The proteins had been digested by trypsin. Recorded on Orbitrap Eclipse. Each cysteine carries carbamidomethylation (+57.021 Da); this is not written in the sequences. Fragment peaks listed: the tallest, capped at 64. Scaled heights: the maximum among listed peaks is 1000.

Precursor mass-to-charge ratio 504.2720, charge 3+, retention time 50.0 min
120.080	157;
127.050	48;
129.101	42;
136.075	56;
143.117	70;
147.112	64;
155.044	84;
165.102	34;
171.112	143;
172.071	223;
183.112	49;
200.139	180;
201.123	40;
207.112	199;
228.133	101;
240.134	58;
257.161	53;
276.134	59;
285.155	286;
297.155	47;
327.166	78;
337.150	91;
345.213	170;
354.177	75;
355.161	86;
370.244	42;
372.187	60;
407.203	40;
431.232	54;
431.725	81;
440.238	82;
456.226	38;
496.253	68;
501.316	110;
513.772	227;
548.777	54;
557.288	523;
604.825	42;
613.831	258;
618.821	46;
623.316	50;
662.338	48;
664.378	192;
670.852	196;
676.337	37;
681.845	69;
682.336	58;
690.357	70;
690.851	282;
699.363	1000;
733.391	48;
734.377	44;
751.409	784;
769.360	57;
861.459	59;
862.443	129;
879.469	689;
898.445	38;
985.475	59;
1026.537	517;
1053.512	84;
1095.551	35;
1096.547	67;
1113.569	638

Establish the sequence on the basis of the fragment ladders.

Precursor m/z 504.2720 at 3+ works out to 1509.794 Da neutral mass.

From the C-terminus, the y series, with water plus one proton (19.018) as its origin:
y1 147.112: +128.094 = K
y3 345.213: +198.101 = maybe P + T; order not shown
y4 501.316: +156.103 = R
y5 664.378: +163.062 = Y
y6 751.409: +87.031 = S
y7 879.469: +128.060 = Q
y8 1026.537: +147.068 = F
y9 1113.569: +87.032 = S
Gap between the last y ion and the whole peptide (MH+): 397.23 = an unread stretch

We read the b series from the N-terminus, starting from a proton (1.007):
b2 171.112: +170.105 = maybe A + V, or G + L/I; order not shown
b3 285.155: +114.043 = N

The complement of y 1113.569 lies 113.08 from b 285.155: L/I

Result: [170.105 Da]NLSFQSYR[198.101 Da]K, incomplete where a mass is shown. Leu and Ile weigh the same, so both are written L.

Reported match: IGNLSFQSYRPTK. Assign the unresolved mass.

170.105 = IG (calculated 170.106)
198.101 = PT (calculated 198.100)
Peptide mass: 1509.794 Da (calculated).

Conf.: near certain, 99%
Annotated peaks: [(120.08, "Imm-F"), (129.10, "y1-H2O"), (136.08, "Imm-Y"), (143.12, "a2"), (147.11, "y1"), (171.11, "b2"), (172.07, "internal GN"), (183.11, "internal LS-H2O"), (200.14, "internal NL-CO"), (201.12, "internal LS"), (228.13, "internal NL"), (257.16, "a3"), (276.13, "internal FQ"), (285.16, "b3"), (345.21, "y3"), (372.19, "internal GNLS"), (407.20, "internal SYR"), (431.23, "y7-H2O^2"), (431.73, "y7-NH3^2"), (440.24, "y7^2"), (501.32, "y4"), (513.77, "y8^2"), (548.78, "y9-NH3^2"), (557.29, "y9^2"), (604.83, "y10-H2O^2"), (613.83, "y10^2"), (623.32, "b11-H2O^2"), (662.34, "y11-NH3^2"), (664.38, "y5"), (670.85, "y11^2"), (690.36, "y12-H2O^2"), (690.85, "y12-NH3^2"), (699.36, "y12^2"), (734.38, "y6-NH3"), (751.41, "y6"), (861.46, "y7-H2O"), (862.44, "y7-NH3"), (879.47, "y7"), (1026.54, "y8"), (1095.55, "y9-H2O"), (1096.55, "y9-NH3"), (1113.57, "y9")]